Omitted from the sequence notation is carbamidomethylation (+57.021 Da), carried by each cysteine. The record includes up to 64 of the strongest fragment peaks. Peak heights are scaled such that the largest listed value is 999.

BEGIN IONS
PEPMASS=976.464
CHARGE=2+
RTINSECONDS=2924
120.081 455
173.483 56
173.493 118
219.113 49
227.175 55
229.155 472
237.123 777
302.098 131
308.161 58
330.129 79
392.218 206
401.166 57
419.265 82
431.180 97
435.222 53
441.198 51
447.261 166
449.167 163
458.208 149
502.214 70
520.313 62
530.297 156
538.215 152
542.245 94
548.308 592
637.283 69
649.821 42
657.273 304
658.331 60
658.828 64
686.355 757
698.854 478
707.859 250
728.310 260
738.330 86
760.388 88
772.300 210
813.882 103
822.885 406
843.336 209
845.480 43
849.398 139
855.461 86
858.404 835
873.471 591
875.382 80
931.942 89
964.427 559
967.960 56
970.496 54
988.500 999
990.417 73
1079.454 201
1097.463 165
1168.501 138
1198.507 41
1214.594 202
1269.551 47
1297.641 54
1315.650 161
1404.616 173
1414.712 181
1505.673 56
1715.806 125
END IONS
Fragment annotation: 237.123: y2, 308.161: y3, 538.215: y5, 637.283: y6, 738.330: y7, 964.427: y9, 1079.454: y10, 1404.616: y13, 1505.673: y14, 227.175: b2, 447.261: b4, 548.308: b5, 760.388: b7, 873.471: b8, 988.500: b9, 1214.594: b11, 1315.650: b12, 1414.712: b13, 1715.806: b16, 219.113: y2-H2O, 530.297: b5-H2O, 855.461: b8-H2O, 970.496: b9-H2O, 1297.641: b12-H2O, 419.265: a4, 520.313: a5, 845.480: a8, 302.098: internal DDA, 330.129: internal VDD, 401.166: internal VDDA, 431.180: internal TVDD, 435.222: internal IGYT, 441.198: internal PDLD, 449.167: internal DDAF, 542.245: internal PETVD, 657.273: internal PETVDD, 120.081: imm(F)
Top hit: IIGYTPDLDPETVDDAFA
Match probability: 0.99
Molecular formula: C88H130N18O32 | Bond coverage: 11 of 17 | Protein: 72 kDa type IV collagenase (MMP2, P08253) | Protein positions: 128-145 | Protein's organism: Homo sapiens | Residues the ladder does not order: G3-Y4, P6-D7, P10-E11, F17-A18

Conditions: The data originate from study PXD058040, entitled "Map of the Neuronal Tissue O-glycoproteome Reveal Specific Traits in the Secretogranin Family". Sample from Homo sapiens. Recorded for this sample: strain: SH-SY5Y; material: conditioned culture medium (secretome); genotype: wild type; medium: serum-free RPMI. The proteins were cleaved with trypsin. Data were collected with HCD fragmentation on Orbitrap Fusion.